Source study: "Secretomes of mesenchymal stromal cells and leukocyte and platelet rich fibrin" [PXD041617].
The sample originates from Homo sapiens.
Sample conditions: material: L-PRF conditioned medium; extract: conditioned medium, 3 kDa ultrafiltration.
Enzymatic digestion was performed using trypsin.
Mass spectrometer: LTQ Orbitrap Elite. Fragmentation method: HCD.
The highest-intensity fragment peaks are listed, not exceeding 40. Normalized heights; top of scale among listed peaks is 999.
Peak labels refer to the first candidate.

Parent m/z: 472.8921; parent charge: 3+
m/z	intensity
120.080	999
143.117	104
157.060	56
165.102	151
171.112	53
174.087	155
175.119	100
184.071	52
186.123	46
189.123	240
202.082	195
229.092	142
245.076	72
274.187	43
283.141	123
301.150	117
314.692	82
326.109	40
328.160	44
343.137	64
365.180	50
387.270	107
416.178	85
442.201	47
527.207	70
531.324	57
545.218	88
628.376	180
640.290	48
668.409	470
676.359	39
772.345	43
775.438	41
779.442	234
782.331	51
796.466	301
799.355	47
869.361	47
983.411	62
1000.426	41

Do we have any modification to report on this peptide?
Modifications to report: none.

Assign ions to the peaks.
189.123	y2
202.082	b2
174.087	a2
283.141	b3-H2O
301.150	b3
545.218	b5
416.178	b4
527.207	b5-H2O
343.137	internal-NNN
983.411	b9-NH3
171.112	y2-H2O
184.071	b2-H2O
640.290	b6-H2O
869.361	b8-NH3
442.201	internal-NNNV
328.160	internal-NNV
772.345	b7
1000.426	b9

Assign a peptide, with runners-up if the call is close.
NSVDELNNNVEAV, very strong

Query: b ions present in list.
b2, b3, b4, b5, b7 and b9.

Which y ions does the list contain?
y2.

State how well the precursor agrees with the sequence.
The m/z calculates to 472.8916, so the error is +1.1 ppm.

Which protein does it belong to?
Fibrinogen beta chain (FGB, P02675), residues 125 to 137.